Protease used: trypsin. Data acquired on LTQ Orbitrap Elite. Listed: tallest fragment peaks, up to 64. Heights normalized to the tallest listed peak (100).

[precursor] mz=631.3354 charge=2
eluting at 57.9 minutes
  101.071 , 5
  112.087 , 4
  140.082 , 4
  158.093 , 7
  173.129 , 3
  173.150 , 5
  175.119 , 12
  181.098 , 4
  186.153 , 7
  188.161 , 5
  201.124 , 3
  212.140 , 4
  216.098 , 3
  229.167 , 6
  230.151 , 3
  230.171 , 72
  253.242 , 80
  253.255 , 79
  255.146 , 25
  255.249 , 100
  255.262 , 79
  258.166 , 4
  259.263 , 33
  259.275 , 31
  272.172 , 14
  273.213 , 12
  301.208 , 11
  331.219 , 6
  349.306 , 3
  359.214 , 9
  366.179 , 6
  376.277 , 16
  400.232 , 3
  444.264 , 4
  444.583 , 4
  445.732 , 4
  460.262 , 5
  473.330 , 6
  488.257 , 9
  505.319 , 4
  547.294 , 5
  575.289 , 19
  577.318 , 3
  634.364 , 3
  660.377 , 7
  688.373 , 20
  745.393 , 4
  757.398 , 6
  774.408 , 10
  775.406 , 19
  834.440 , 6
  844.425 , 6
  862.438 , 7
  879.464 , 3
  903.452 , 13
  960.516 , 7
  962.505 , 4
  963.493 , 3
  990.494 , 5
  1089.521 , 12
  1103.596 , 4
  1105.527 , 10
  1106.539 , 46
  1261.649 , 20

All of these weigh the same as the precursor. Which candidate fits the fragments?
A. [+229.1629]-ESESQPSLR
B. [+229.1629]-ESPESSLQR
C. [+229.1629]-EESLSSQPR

Candidate C, [+229.1629]-EESLSSQPR. Ion matches (b and y): 4 for A, 3 for B and 12 for C.

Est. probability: 0.99
Explained peaks: 175.119: y1; 272.172: y2; 400.232: y3; 774.408: y7; 903.452: y8; 359.214: b1; 488.257: b2; 575.289: b3; 688.373: b4; 775.406: b5; 862.438: b6; 990.494: b7; 158.093: y1-NH3; 255.146: y2-NH3; 757.398: b5-H2O; 844.425: b6-H2O; 331.219: a1; 460.262: a2; 547.294: a3; 660.377: a4; 834.440: a6; 962.505: a7; 101.071: Imm-Q; 112.087: Imm-R-NH3; 230.171: tag ion